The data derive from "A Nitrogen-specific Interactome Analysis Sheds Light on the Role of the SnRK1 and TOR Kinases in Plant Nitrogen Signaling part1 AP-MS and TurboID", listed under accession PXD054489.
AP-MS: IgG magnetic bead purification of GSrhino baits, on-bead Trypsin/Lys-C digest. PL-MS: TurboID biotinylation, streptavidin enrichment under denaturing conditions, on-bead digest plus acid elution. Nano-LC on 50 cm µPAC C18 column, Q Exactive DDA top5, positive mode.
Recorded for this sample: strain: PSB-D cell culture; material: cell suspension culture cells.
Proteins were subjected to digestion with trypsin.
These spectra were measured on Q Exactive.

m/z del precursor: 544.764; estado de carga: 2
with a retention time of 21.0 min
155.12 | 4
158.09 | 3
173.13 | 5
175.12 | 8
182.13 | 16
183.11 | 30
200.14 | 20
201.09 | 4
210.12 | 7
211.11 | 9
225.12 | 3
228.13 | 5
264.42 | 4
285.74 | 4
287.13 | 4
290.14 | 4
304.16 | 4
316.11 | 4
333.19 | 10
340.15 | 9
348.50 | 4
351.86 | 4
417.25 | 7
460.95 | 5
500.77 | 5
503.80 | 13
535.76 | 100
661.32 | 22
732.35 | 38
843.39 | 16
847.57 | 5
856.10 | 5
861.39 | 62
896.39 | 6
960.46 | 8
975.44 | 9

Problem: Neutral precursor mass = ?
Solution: 1087.513 Da, from (m/z − 1.00728) × 2.

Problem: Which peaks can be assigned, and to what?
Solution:
ion	m/z
y1 +R	175.12
y2 +E	304.16
y3 +L	417.25
y5 +DE	661.32
y6 +A	732.35
y7 +E	861.39
y8 +V	960.46
b2 +QV	228.13
y1-NH3	158.09
y2-NH3	287.13
y7-H2O	843.39
b2-H2O	210.12
b2-NH3	211.11
b3-NH3	340.15
a2	200.14
prec-H2O(2+)	535.76
int. EA	201.09
int. EAD	316.11

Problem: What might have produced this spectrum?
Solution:
* QVEADELER	0.99